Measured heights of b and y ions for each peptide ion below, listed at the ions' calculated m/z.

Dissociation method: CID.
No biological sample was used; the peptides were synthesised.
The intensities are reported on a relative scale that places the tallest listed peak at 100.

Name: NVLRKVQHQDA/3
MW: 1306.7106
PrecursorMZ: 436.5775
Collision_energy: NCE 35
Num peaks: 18
205.082 3 y2
214.119 9 b2
327.203 1 b3
333.140 6 y3
349.167 3 y6 2+
355.737 2 b6 2+
413.214 22 y7 2+
419.767 2 b7 2+
470.199 1 y4
483.304 1 b4
488.296 45 b8 2+
491.265 3 y8 2+
547.807 100 y9 2+
552.325 24 b9 2+
597.341 8 y10 2+
598.258 3 y5
609.839 9 b10 2+
697.326 1 y6

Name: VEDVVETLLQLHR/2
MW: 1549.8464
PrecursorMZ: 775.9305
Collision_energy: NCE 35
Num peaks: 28
229.118 4 b2
312.178 22 y2
344.145 30 b3
390.248 4 y6 2+
425.262 34 y3
440.772 1 y7 2+
443.214 23 b4
505.293 3 y8 2+
542.282 10 b5
553.320 56 y4
554.827 26 y9 2+
604.362 17 y10 2+
661.875 36 y11 2+
666.405 75 y5
671.325 8 b6
688.875 2 b12 2+
726.396 10 y12 2+
779.489 11 y6
880.536 67 y7
885.456 14 b8
998.540 13 b9
1009.579 100 y8
1108.647 59 y9
1126.599 7 b10
1207.716 4 y10
1239.683 10 b11
1322.743 7 y11
1376.742 17 b12

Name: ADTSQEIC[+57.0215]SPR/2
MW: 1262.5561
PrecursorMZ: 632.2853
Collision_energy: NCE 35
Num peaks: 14
272.172 50 y2
288.119 2 b3
359.204 79 y3
375.151 18 b4
445.213 6 y7 2+
503.210 22 b5
519.234 100 y4
596.767 12 y10 2+
745.336 32 b7
761.361 52 y6
889.420 28 y7
905.367 32 b8
992.399 21 b9
1089.452 4 b10

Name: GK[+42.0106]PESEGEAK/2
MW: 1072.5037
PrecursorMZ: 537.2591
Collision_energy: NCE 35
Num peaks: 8
218.150 1 y2
228.134 31 b2
404.214 1 y4
423.696 13 y8 2+
620.289 3 y6
846.384 100 y8
856.368 2 b8
927.405 1 b9

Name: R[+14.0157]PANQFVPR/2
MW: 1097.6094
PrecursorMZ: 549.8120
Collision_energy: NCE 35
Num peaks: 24
175.119 11 y1
227.132 3 b4 2+
268.177 6 b2
272.172 26 y2
291.161 3 b5 2+
323.687 1 y5 2+
339.214 4 b3
364.696 6 b6 2+
371.240 8 y3
380.709 4 y6 2+
414.230 8 b7 2+
416.227 1 y7 2+
453.257 7 b4
462.756 4 b8 2+
464.754 55 y8 2+
518.309 88 y4
581.315 17 b5
646.367 9 y5
728.384 22 b6
760.410 11 y6
827.452 100 b7
831.447 14 y7
924.505 13 b8
928.500 48 y8

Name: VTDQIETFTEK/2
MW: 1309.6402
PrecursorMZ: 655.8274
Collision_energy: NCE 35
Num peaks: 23
201.123 5 b2
276.155 3 y2
313.163 2 y5 2+
316.150 4 b3
377.203 19 y3
434.227 3 y7 2+
444.209 11 b4
498.256 7 y8 2+
524.271 23 y4
555.769 19 y9 2+
557.293 37 b5
606.293 23 y10 2+
625.319 63 y5
686.336 13 b6
754.362 100 y6
787.383 11 b7
867.446 52 y7
934.452 13 b8
995.504 18 y8
1035.499 4 b9
1110.531 57 y9
1164.542 10 b10
1211.579 6 y10

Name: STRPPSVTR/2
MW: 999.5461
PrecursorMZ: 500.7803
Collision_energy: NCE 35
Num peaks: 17
175.119 10 y1
189.087 3 b2
276.167 1 y2
280.164 1 y5 2+
328.690 18 y6 2+
345.188 43 b3
363.201 1 b7 2+
375.235 1 y3
406.741 4 y7 2+
413.725 4 b8 2+
457.264 3 y8 2+
462.267 6 y4
559.320 7 y5
626.326 2 b6
656.373 100 y6
725.394 13 b7
826.442 14 b8

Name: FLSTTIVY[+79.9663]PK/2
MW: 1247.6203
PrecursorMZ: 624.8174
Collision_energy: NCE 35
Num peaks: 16
244.166 9 y2
261.160 20 b2
348.192 5 b3
449.239 2 b4
487.195 50 y3
494.741 2 y8 2+
550.287 6 b5
586.264 40 y4
663.371 9 b6
699.348 22 y5
762.440 14 b7
800.395 15 y6
901.443 13 y7
988.475 100 y8
1005.469 10 b8
1101.559 2 y9

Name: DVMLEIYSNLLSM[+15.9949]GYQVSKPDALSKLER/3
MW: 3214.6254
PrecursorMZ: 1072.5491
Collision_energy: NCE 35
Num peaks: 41
346.143 4 b3
459.227 4 b4
514.790 4 y9 2+
578.838 3 y10 2+
588.270 11 b5
622.354 9 y11 2+
632.373 9 y5
671.888 4 y12 2+
701.354 11 b6
735.917 10 y13 2+
745.457 3 y6
816.494 14 y7
817.449 11 y14 2+
845.960 18 y15 2+
864.417 7 b7
919.477 10 y16 2+
931.521 13 y8
951.449 6 b8
962.993 46 y17 2+
1019.536 33 y18 2+
1028.573 21 y9
1094.537 2 b19 2+
1133.099 37 y20 2+
1143.063 1 b20 2+
1156.668 5 y10
1176.615 54 y21 2+
1178.576 17 b10
1200.577 1 b21 2+
1243.700 4 y11
1258.147 100 y22 2+
1291.660 5 b11
1292.637 5 b23 2+
1314.689 55 y23 2+
1336.153 2 b24 2+
1342.769 2 y12
1378.692 17 b12
1435.752 18 y25 2+
1470.828 4 y13
1521.264 2 b27 2+
1525.728 3 b13
1972.939 1 b17

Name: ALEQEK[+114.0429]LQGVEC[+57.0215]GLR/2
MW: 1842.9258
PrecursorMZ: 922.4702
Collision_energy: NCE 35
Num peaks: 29
314.171 1 b3
345.224 5 y3
442.230 2 b4
505.255 24 y4
556.291 1 b9 2+
571.272 7 b5
634.298 59 y5
637.338 2 y10 2+
701.859 2 y11 2+
733.366 13 y6
750.362 2 b12 2+
765.888 7 y12 2+
778.872 2 b13 2+
790.388 100 y7
813.410 20 b6
830.410 6 y13 2+
835.414 1 b14 2+
886.952 1 y14 2+
926.494 6 b7
1031.530 46 y9
1054.553 30 b8
1111.574 4 b9
1210.643 22 b10
1273.668 19 y10
1339.685 8 b11
1402.711 8 y11
1499.716 3 b12
1530.769 1 y12
1669.821 6 b14

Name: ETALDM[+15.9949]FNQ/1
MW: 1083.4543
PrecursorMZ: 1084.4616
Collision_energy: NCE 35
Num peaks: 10
408.188 7 y3
530.246 5 b5
555.223 20 y4
670.250 48 y5
677.281 20 b6
783.334 47 y6
824.349 45 b7
854.371 57 y7
938.392 100 b8
955.419 5 y8